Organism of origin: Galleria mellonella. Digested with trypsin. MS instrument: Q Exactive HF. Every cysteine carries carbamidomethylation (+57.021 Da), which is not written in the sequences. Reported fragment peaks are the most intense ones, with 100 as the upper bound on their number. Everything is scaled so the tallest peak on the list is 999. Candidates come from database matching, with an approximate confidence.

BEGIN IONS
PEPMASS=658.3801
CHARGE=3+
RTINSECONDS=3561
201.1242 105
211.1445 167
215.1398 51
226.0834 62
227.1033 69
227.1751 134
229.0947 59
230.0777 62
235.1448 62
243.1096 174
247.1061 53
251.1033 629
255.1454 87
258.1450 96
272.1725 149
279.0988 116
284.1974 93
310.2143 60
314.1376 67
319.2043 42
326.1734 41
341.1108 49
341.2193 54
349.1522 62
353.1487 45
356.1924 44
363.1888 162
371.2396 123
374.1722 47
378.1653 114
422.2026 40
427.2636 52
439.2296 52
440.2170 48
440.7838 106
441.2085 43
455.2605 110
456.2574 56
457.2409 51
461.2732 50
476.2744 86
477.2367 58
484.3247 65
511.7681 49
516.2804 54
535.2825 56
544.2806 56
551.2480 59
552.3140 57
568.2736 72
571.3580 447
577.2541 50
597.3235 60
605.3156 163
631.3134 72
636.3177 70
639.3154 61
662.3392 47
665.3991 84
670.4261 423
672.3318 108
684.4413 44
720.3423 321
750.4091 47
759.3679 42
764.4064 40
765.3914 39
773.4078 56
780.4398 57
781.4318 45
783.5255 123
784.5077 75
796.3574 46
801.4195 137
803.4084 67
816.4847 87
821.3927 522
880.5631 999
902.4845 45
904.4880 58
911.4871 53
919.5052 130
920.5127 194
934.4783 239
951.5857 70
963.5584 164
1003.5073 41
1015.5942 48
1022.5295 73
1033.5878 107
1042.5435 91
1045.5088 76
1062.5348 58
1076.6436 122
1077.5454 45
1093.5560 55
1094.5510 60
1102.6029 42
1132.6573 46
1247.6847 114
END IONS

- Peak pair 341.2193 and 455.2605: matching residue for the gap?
  The match is asparagine (N): gap 114.0412, residue mass 114.0429.

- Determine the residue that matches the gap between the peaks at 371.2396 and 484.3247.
  The gap amounts to 113.0851; the matching residue is leucine or isoleucine (L/I) at residue mass 113.0841.

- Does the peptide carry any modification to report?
  No modifications to list.

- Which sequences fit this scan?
  LLNNPIDNQAPLVSLVPR (confidence 99%)

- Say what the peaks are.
  227.1751 [b2] | 255.1454 [y2-NH3] | 272.1725 [y2] | 310.2143 [int. PLV] | 326.1734 [int. PID] | 341.2193 [b3] | 371.2396 [y3] | 427.2636 [a4] | 439.2296 [int. LNNP] | 440.2170 [int. NPID] | 440.7838 [y8²⁺] | 455.2605 [b4] | 484.3247 [y4] | 535.2825 [b5-NH3] | 552.3140 [b5] | 568.2736 [int. PIDNQ] | 571.3580 [y5] | 665.3991 [b6] | 670.4261 [y6] | 880.5631 [y8] | 1022.5295 [b9] | 1093.5560 [b10] | 1094.5510 [b10 isotope]